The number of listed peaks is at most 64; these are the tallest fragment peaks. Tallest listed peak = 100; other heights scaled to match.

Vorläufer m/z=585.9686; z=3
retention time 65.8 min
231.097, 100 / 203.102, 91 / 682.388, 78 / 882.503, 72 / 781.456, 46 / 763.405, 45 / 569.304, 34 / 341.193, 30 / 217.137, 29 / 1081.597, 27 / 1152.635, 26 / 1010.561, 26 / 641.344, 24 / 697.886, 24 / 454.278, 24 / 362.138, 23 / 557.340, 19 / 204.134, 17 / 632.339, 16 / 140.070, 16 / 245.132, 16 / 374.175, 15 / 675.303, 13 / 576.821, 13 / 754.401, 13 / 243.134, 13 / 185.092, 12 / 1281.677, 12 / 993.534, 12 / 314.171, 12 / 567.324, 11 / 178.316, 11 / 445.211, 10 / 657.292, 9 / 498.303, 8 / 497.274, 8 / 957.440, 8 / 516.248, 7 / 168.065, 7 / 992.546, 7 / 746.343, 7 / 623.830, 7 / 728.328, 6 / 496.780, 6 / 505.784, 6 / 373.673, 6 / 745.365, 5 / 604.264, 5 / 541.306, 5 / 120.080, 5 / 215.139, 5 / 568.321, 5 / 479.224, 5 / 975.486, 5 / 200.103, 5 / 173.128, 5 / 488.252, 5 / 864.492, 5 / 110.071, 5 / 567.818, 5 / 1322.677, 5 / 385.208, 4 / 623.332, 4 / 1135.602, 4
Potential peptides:
1) TEMLEAAQTVIDLHGK (0.50)
2) TEMLEAAQTVIDIHGK (0.50)
I/L variants: identical fragment masses.
Neutral mass: 1754.884 Da
Peak assignments, assuming the first: b2 = 231.10 | a2 = 203.10 | y6 = 682.39 | y8 = 882.50 | y7 = 781.46 | y14++ = 763.41 | y5 = 569.30 | y3 = 341.19 | internal ML-CO = 217.14 | y10 = 1081.60 | y11 = 1152.64 | y9 = 1010.56 | y12++ = 641.34 | y13++ = 697.89 | y4 = 454.28 | b3 = 362.14 | y2 = 204.13 | y12-H2O++ = 632.34 | internal ML = 245.13 | internal EML = 374.18 | b6 = 675.30 | y11++ = 576.82 | y14-H2O++ = 754.40 | internal LE = 243.13 | y12 = 1281.68 | y9-NH3 = 993.53 | internal LEA = 314.17 | internal MLEA = 445.21 | b6-H2O = 657.29 | y9-NH3++ = 497.27 | b9-H2O = 957.44 | y9-H2O = 992.55 | b7 = 746.34 | b7-H2O = 728.33 | y9-H2O++ = 496.78 | y9++ = 505.78 | b5 = 604.26 | y10++ = 541.31 | internal LE-CO = 215.14 | y11-H2O++ iso1 = 568.32 | internal AQ = 200.10 | y8-H2O = 864.49 | immonium H = 110.07 | y11-H2O++ = 567.82 | internal LEAA = 385.21 | y11-NH3 = 1135.60

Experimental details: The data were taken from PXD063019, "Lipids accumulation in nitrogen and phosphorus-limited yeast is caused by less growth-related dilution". The study's record names Yarrowia lipolytica and Rhodotorula toruloides. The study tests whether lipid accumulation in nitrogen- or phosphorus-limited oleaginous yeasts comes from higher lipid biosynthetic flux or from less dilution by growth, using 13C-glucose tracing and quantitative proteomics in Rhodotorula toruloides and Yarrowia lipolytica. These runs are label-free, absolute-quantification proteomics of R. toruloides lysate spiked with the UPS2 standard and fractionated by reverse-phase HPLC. The proteins underwent trypsin digestion. Fragmented by HCD.